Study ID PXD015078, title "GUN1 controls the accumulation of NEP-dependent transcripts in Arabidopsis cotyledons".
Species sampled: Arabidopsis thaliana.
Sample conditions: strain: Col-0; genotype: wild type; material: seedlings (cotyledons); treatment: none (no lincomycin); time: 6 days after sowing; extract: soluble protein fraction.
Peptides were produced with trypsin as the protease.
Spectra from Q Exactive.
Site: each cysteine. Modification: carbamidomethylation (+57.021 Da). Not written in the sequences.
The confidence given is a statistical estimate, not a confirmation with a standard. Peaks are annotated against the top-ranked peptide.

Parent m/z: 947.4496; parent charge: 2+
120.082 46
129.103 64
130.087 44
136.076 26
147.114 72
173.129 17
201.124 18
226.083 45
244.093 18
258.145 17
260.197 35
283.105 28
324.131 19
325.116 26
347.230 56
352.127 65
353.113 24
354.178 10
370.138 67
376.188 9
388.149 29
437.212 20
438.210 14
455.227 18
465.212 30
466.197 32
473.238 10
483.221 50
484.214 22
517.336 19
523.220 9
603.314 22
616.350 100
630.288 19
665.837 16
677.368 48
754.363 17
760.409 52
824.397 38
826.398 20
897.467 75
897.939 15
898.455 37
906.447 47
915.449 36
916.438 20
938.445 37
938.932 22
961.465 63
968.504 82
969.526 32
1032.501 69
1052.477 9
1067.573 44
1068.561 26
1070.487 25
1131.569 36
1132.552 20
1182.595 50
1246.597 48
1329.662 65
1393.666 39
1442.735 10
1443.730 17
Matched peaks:
147.114 → y1 +K
260.197 → y2 +L
347.230 → y3 +S
517.336 → y5 +GL
677.368 → y6 +C
824.397 → y7 +M[+15.9949]
961.465 → y8 +H
1032.501 → y9 +A
1131.569 → y10 +V
1246.597 → y11 +D
1393.666 → y12 +F
244.093 → b2 +EN
388.149 → b4 +GS
1070.487 → b10
129.103 → y1-18
130.087 → y1-17
760.409 → y7-64
897.467 → y8-64
968.504 → y9-64
1067.573 → y10-64
1182.595 → y11-64
1329.662 → y12-64
226.083 → b2-18
283.105 → b3-18
370.138 → b4-18
483.221 → b5-18
630.288 → b6-18
1052.477 → b10-18
915.449 → precursor-64(2+)
938.445 → precursor-18(2+)
938.932 → precursor-17(2+)
173.129 → internal-SL-28
201.124 → internal-SL
258.145 → internal-GSL
376.188 → internal-LFD
120.082 → imm(F)
Suggested sequence: ENGSLFDVAHM[+15.9949]CGLSLK [confident]
Mass error: +4.5 ppm; Cleavages seen: 13 of 16; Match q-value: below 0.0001; Observed mass: 1892.885 Da